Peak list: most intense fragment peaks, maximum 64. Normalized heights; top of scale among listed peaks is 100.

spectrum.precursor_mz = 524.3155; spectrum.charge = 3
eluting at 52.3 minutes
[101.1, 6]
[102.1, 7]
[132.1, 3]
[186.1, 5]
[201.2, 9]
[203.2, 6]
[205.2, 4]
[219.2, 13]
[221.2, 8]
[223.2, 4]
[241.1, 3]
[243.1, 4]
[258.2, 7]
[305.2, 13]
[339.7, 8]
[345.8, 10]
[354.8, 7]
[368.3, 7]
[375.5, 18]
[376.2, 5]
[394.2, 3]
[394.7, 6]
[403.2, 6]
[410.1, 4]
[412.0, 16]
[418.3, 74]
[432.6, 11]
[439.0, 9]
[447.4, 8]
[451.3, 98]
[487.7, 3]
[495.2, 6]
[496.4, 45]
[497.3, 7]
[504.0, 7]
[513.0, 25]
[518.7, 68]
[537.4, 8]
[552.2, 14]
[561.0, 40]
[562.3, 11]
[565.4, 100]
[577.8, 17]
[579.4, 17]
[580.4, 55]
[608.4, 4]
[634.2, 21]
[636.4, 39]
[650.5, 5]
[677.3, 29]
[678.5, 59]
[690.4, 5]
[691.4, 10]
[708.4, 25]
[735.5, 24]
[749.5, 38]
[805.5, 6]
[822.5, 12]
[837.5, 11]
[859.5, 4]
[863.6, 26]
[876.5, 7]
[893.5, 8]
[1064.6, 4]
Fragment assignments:
451.3,y1
580.4,y2
708.4,y3
354.8,y3²⁺
822.5,y4
412.0,y4²⁺
893.5,y5
447.4,y5²⁺
504.0,y6²⁺
577.8,y7²⁺
418.3,b1
565.4,b2
678.5,b3
749.5,b4
375.5,b4²⁺
863.6,b5
432.6,b5²⁺
496.4,b6²⁺
561.0,b7²⁺
562.3,y2-H2O
690.4,y3-H2O
691.4,y3-NH3
805.5,y4-NH3
876.5,y5-NH3
537.4,a2
650.5,a3
518.7,p-H2O³⁺
Shortlist: {"(itraq8)-LFIANQEK(itraq8)": "almost certain"}
Modified residues: an iTRAQ 8-plex tag on the N-terminus and an iTRAQ 8-plex tag on K8
Molecular formula: C58[13C]14H119N17[15N]2O19
Intensity explained: 69%
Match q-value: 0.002
Observed mass: 1569.925 Da

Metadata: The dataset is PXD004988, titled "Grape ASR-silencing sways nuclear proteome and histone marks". Organism(s): Vitis vinifera. The study examines how RNAi knockdown of the grape ASR gene VvMSA affects the nuclear proteome of embryogenic cells. Nuclear proteins from wild-type and VvMSA-RNAi cells, four biological replicates each, were split into three sequential extraction fractions. Each fraction set was compared by iTRAQ 8-plex after SCX peptide fractionation. The sample: strain: 41B embryogenic cell line; material: nuclei of embryogenic suspension cells; medium: half-strength MS medium with glycerol, maltose and naphthoxyacetic acid; extract: NaCl fraction (nucleosolic proteins); itraq mix: wild type (4 channels) and VvMSA-RNAi (4 channels). The digesting enzyme was trypsin. Analysis was carried out on LTQ Orbitrap Velos. Low-resolution MS/MS; allow 0.5 m/z on fragment masses.